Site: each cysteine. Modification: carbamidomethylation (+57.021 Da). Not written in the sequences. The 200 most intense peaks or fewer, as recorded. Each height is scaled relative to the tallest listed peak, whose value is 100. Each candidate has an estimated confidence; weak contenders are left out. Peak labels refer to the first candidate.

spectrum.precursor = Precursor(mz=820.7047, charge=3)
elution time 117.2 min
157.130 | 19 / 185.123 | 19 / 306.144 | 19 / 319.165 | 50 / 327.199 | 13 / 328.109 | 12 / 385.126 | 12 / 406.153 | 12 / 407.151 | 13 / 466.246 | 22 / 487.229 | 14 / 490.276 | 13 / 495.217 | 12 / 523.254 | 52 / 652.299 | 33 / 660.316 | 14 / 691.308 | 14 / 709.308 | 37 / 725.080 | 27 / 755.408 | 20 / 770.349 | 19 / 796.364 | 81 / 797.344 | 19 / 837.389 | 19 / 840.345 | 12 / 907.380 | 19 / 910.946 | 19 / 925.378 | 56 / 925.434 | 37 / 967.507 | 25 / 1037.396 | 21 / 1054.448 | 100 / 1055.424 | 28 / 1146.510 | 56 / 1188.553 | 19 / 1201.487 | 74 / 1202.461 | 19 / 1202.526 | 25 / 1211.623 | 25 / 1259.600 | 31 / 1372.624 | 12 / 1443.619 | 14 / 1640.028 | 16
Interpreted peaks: internal AAY at 306.144, y3 at 319.165, b4 at 327.199, b5 at 490.276, y5 at 523.254, y6 at 652.299, y7-18 at 691.308, y7 at 709.308, y8 at 796.364, b8-18 at 837.389, y9-18 at 907.380, y9 at 925.378, y10-17 at 1037.396, y10 at 1054.448, b11 at 1146.510, y11 at 1201.487, b12 at 1259.600
Proposed sequence: AIAAYYSDYAGLFEESGEGFGDK (90%)
Chemical formula: C112H154N24O39; Precursor error: +4.8 ppm; Cleavages seen: 11 of 22; From protein: V-type proton ATPase subunit (D915_006459, A0A4E0R737); Location: 269-291; Species: Fasciola hepatica; Precursor neutral mass: 2459.092 Da; Residues whose order the peaks leave open: A1-A4, Y6-G11, G19-F20, G21-K23

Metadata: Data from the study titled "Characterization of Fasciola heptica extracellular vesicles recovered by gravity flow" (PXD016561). Organism(s): Fasciola hepatica. The study characterises the protein cargo of extracellular vesicles released in vitro by adult Fasciola hepatica and isolated by a gravity flow dialysis method, comparing it with vesicles from differential centrifugation, and tests their immunomodulatory effects on murine dendritic cells. The deposited data are a shotgun proteomics identification of the gravity-flow vesicles. Conditions of this sample: material: extracellular vesicles from excretory-secretory products; time: adult stage, 5 h culture; extract: gravity flow dialysis isolation. The proteins had been digested by trypsin.